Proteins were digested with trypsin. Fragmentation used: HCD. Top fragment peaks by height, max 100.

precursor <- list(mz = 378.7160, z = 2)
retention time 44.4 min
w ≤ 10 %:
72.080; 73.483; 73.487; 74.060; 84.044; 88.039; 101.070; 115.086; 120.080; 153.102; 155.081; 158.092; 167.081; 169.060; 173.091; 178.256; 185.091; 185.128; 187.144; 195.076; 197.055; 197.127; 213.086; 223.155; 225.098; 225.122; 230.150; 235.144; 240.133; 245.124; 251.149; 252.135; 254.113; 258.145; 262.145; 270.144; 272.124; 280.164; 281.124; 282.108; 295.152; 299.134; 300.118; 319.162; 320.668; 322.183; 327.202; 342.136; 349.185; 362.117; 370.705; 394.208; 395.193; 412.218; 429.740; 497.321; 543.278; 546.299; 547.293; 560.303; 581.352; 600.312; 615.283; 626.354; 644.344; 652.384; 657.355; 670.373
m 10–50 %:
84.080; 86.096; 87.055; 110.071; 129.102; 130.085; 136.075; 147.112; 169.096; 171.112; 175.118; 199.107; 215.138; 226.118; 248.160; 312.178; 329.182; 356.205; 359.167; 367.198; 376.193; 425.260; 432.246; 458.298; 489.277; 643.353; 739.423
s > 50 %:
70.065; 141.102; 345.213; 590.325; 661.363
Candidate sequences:
#1 VPQSPTK | 55%
#2 VPQSTPK | 20%
Ions assigned (best match): y3+ at 345.213, Imm-P at 70.065, y1-H2O+ at 129.102, y1+ at 147.112, y6++ at 329.182, Imm-K-NH3 at 84.080, y1-NH3+ at 130.085, y2+ at 248.160, y4+ at 432.246, y5-NH3+ at 543.278, y3-H2O+ at 327.202, Imm-V at 72.080, y6-NH3++ at 320.668, Imm-T at 74.060, y6+ at 657.355, y2-H2O+ at 230.150, Imm-Q-NH3 at 84.044, b2+ at 197.127, b4-H2O+ at 394.208, y5+ at 560.303, b4-NH3+ at 395.193, b4+ at 412.218, Imm-Q at 101.070